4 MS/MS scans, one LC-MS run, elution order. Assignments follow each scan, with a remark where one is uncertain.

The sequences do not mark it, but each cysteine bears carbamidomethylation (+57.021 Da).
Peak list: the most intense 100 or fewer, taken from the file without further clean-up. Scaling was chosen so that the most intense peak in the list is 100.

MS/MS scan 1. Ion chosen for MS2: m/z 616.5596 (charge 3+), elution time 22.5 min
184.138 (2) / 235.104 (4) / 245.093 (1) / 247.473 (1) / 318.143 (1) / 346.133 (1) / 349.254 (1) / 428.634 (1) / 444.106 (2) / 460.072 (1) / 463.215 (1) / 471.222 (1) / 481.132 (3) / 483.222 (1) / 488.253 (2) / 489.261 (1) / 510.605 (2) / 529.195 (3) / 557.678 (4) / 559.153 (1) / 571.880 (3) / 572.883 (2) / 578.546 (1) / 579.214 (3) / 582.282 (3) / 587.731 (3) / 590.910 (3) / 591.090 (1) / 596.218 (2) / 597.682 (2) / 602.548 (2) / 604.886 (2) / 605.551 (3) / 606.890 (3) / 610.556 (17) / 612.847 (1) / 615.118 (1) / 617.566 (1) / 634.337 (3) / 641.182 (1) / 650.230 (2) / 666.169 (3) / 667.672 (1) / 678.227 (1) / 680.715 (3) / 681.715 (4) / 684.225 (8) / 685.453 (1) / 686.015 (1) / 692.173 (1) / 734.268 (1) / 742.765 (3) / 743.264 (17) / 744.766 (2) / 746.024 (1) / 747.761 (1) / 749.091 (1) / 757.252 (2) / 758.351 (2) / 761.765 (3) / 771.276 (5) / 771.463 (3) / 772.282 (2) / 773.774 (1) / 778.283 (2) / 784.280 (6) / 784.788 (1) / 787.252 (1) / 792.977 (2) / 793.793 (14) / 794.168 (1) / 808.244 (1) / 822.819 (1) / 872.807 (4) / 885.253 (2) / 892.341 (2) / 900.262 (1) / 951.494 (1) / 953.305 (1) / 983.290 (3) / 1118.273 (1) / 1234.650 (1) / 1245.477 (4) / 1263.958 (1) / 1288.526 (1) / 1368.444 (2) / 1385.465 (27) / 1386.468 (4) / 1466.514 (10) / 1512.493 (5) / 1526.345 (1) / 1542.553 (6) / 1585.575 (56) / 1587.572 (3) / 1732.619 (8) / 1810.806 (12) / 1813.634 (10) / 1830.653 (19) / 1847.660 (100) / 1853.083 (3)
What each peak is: no assignments
ID: unknown

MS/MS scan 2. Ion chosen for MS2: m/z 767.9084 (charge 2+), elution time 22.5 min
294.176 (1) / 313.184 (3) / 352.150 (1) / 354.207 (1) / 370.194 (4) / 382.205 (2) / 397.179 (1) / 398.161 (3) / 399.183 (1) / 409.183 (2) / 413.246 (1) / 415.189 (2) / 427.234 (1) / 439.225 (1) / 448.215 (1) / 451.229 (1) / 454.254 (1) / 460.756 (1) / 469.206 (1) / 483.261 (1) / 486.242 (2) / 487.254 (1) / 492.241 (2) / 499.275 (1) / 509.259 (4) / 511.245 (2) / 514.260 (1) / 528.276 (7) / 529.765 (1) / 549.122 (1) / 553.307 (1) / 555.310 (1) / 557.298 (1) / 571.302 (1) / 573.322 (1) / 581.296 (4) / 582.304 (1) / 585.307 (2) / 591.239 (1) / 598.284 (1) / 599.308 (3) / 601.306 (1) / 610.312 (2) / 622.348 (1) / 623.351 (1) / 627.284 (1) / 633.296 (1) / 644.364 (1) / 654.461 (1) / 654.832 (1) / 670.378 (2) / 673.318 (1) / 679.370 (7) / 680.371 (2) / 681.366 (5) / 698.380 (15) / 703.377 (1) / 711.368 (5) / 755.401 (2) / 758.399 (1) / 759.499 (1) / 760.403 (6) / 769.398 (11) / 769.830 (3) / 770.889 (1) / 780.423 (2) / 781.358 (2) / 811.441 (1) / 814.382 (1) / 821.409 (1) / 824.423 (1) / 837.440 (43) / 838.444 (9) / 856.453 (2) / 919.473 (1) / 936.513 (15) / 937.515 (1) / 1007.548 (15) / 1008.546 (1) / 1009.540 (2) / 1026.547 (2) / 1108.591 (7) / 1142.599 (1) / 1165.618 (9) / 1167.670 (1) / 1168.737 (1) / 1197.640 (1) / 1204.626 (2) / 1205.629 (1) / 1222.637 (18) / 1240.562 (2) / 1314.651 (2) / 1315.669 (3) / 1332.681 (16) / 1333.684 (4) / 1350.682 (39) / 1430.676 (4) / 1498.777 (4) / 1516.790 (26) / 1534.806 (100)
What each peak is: [(294.176, "y(2)+"), (313.184, "b(3)+"), (427.234, "b(5)+"), (492.241, "y(4)-NH3+"), (509.259, "y(4)+"), (511.245, "b(6)-NH3+"), (528.276, "b(6)+"), (581.296, "b(7)-H2O+"), (582.304, "b(7)-H2O+ iso1"), (599.308, "b(7)+"), (622.348, "y(5)+"), (623.351, "y(5)+ iso1"), (679.370, "y(6)+"), (680.371, "y(6)+ iso1"), (681.366, "b(8)-NH3+"), (698.380, "b(8)+"), (711.368, "y(15)++"), (755.401, "b(9)+"), (780.423, "y(7)+"), (837.440, "y(8)+"), (838.444, "y(8)+ iso1"), (856.453, "b(10)+"), (919.473, "y(9)-NH3+"), (936.513, "y(9)+"), (937.515, "y(9)+ iso1"), (1007.548, "y(10)+"), (1008.546, "y(10)+ iso1"), (1009.540, "b(12)-NH3+"), (1026.547, "b(12)+"), (1108.591, "y(11)+"), (1165.618, "y(12)+"), (1204.626, "y(13)-H2O+"), (1205.629, "y(13)-H2O+ iso1"), (1222.637, "y(13)+"), (1332.681, "y(14)-H2O+"), (1333.684, "y(14)-H2O+ iso1"), (1350.682, "y(14)+"), (1534.806, "p+")]
ID: LAQGGTAVGTGINTFK
ID confidence: confident
Intensity explained: 74% | Cleavages seen: 13 of 15 | Order taken from the database: N13-T14, F15-K16

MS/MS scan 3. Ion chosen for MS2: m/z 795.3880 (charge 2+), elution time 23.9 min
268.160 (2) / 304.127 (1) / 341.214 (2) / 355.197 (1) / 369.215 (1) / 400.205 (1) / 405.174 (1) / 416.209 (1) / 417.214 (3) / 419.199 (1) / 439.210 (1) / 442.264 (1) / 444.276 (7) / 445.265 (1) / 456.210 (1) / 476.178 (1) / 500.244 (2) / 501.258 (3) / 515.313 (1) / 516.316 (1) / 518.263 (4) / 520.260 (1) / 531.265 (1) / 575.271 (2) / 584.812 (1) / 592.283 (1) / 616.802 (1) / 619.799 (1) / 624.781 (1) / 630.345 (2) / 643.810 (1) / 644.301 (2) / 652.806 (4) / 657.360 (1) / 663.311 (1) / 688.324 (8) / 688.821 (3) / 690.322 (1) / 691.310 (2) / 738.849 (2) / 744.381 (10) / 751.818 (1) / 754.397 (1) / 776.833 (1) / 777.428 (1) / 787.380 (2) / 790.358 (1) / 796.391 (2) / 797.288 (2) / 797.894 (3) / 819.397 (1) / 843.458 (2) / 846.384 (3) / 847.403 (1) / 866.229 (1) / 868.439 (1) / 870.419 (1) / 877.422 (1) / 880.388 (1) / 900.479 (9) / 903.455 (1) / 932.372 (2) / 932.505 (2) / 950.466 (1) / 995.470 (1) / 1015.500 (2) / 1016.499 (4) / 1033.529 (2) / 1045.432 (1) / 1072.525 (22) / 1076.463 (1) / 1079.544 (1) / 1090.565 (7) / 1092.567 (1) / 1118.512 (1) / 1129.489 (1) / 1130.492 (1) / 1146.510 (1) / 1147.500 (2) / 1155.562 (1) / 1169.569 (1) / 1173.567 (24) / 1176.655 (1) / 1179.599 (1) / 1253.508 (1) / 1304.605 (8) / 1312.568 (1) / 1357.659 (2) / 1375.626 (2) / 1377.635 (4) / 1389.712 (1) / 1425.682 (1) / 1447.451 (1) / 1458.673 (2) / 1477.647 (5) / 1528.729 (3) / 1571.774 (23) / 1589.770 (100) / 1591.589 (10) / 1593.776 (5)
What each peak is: [(268.160, "b(3)-H2O+"), (417.214, "b(4)+"), (444.276, "y(4)+"), (500.244, "b(5)-H2O+"), (515.313, "y(5)+"), (516.316, "y(5)+ iso1"), (518.263, "b(5)+"), (575.271, "b(6)+"), (630.345, "y(6)+"), (643.810, "y(13)-H2O++"), (644.301, "y(13)-NH3++"), (652.806, "y(13)++"), (688.324, "y(14)++"), (688.821, "y(14)++ iso1"), (690.322, "b(7)+"), (738.849, "y(15)++"), (744.381, "y(7)+"), (843.458, "y(8)+"), (846.384, "b(9)+"), (900.479, "y(9)+"), (1015.500, "y(10)+"), (1072.525, "y(11)+"), (1118.512, "a(12)+"), (1129.489, "b(12)-NH3+"), (1130.492, "b(12)-NH3+ iso1"), (1146.510, "b(12)+"), (1155.562, "y(12)-H2O+"), (1173.567, "y(12)+"), (1304.605, "y(13)+"), (1312.568, "b(14)-H2O+"), (1357.659, "y(14)-H2O+"), (1375.626, "y(14)+"), (1425.682, "b(15)-H2O+"), (1458.673, "y(15)-H2O+"), (1589.770, "p+")]
ID: LTAMTGDGVNDAPSLK
ID confidence: confident
Intensity explained: 65% | Cleavages seen: 12 of 15 | Order taken from the database: P13-K16

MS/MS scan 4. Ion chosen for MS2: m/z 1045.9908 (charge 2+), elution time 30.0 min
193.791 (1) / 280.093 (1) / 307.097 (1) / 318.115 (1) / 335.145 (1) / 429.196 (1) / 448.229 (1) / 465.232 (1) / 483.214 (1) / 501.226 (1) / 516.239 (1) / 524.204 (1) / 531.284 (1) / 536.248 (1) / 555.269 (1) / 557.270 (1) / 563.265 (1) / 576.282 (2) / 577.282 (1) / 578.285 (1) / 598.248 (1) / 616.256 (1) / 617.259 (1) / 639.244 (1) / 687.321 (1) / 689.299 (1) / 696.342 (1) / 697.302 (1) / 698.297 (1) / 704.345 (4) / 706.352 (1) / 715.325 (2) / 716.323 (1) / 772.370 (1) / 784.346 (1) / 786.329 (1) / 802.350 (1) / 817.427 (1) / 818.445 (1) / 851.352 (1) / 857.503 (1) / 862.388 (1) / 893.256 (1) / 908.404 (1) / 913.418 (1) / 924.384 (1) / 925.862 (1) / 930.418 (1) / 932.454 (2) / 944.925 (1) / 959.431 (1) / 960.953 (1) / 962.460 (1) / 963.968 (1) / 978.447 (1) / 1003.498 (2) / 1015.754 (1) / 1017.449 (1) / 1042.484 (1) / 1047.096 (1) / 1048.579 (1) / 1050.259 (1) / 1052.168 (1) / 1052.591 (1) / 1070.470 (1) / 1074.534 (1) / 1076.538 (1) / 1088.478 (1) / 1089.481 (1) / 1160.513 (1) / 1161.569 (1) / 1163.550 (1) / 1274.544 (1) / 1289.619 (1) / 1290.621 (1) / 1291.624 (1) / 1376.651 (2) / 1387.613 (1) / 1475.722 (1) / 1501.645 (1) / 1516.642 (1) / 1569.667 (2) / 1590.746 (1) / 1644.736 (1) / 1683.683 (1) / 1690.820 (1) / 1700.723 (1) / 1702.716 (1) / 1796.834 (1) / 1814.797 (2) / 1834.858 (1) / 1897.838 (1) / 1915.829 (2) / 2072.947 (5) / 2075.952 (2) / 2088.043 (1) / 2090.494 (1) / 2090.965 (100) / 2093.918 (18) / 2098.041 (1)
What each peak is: [(318.115, "y(2)-NH3+"), (335.145, "y(2)+"), (448.229, "y(3)+"), (483.214, "b(5)-H2O+"), (501.226, "b(5)+"), (576.282, "y(4)+"), (577.282, "y(4)+ iso1"), (598.248, "b(6)-H2O+"), (616.256, "b(6)+"), (617.259, "b(6)+ iso1"), (687.321, "y(5)-NH3+"), (697.302, "b(7)-H2O+"), (698.297, "b(7)-NH3+"), (704.345, "y(5)+"), (715.325, "b(7)+"), (716.323, "b(7)+ iso1"), (784.346, "b(8)-H2O+"), (802.350, "b(8)+"), (817.427, "y(6)+"), (930.418, "b(9)+"), (932.454, "y(7)+"), (1003.498, "y(8)+"), (1017.449, "b(10)+"), (1070.470, "b(11)-H2O+"), (1074.534, "y(9)+"), (1088.478, "b(11)+"), (1089.481, "b(11)+ iso1"), (1161.569, "y(10)+"), (1274.544, "b(13)+"), (1289.619, "y(11)+"), (1290.621, "y(11)+ iso1"), (1291.624, "y(11)+ iso2"), (1376.651, "y(12)+"), (1387.613, "b(14)+"), (1475.722, "y(13)+"), (1590.746, "y(14)+"), (2090.965, "p+")]
ID: GNSLEDVSQSAADIQQICR
ID confidence: probable
Intensity explained: 72% | Cleavages seen: 13 of 18 | Order taken from the database: G1-E5, C18-R19

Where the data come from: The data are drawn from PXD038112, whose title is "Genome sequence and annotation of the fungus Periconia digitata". Sample from Periconia digitata. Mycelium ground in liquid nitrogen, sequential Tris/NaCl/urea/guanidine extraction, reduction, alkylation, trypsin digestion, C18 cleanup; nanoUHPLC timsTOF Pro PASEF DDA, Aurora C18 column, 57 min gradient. Conditions of this sample: strain: Y3 (CNCM I-4278); material: mycelium. The peptides result from digestion with trypsin. Acquired on timsTOF Pro.